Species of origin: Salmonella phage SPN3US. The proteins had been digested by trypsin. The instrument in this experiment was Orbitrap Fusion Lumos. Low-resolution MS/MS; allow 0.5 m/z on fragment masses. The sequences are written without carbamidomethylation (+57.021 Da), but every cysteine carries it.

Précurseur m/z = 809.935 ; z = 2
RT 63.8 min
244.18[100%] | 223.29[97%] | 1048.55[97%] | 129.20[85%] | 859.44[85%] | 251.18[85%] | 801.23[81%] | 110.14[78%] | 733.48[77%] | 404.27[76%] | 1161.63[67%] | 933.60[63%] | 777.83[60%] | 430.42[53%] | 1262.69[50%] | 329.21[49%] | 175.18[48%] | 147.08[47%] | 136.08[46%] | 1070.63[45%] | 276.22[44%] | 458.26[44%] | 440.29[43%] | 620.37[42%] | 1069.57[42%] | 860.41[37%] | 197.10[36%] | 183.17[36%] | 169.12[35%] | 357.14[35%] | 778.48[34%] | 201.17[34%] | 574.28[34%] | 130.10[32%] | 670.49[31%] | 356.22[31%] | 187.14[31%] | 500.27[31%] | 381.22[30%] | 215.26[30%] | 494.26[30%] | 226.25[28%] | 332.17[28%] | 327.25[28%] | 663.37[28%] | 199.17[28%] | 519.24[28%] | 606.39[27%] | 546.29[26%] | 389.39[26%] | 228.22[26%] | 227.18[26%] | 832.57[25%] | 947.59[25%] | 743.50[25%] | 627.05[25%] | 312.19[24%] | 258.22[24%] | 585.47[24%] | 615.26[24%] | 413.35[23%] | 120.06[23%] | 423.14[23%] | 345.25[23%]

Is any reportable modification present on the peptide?
Nope.

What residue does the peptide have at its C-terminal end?
Lysine, K.

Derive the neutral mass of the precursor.
1617.855 Da, where the mass equals 2 times (m/z − 1.00728).

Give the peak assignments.
b3 244.18 | y9 1048.55 | b2 or y1-18 129.20 | parent-18^2+ 801.23 | y6 733.48 | y3 404.27 | y10 1161.63 | y8 933.60 | y11 1262.69 | a4 329.21 | y1 147.08 | b5 458.26 | b5-18 440.29 | y5 620.37 | b4 357.14 | b3-18 226.25 | y4 519.24 | y7 832.57

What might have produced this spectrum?
GADLTLDTVITDTRK
ID confidence: 99%
Other candidates: none close

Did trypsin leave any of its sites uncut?
The enzyme failed to cut after R14, giving a count of 1.